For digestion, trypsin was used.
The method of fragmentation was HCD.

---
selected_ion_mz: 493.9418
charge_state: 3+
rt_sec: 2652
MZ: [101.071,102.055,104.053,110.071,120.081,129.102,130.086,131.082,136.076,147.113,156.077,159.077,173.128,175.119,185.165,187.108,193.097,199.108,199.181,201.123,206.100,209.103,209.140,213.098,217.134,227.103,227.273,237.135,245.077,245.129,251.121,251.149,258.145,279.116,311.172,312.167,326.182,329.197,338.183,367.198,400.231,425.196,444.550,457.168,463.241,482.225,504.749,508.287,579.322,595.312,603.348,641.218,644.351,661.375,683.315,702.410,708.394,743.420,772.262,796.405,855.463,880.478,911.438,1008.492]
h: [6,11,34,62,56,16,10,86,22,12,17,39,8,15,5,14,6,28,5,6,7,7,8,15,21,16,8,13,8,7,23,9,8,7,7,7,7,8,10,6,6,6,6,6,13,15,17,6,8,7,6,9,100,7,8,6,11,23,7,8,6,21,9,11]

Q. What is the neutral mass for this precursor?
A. 1478.804 Da, the result of (m/z minus 1.00728) times 3.

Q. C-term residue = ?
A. R = arginine.

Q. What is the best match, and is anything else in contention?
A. SAAGLSIHVPFAPGR [firm, 99%]

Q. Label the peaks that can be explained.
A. 175.119 -> y1, 329.197 -> y3, 400.231 -> y4, 644.351 -> y6, 743.420 -> y7, 880.478 -> y8, 661.375 -> y13^2+, 159.077 -> b2, 312.167 -> y3-NH3, 131.082 -> a2, 173.128 -> LS-CO internal, 201.123 -> LS internal, 209.140 -> HV-CO internal, 217.134 -> PF-CO internal, 237.135 -> HV internal, 245.129 -> PF internal, 251.149 -> IH internal, 258.145 -> GLS internal, 338.183 -> SIH internal, 110.071 -> imm. H, 120.081 -> imm. F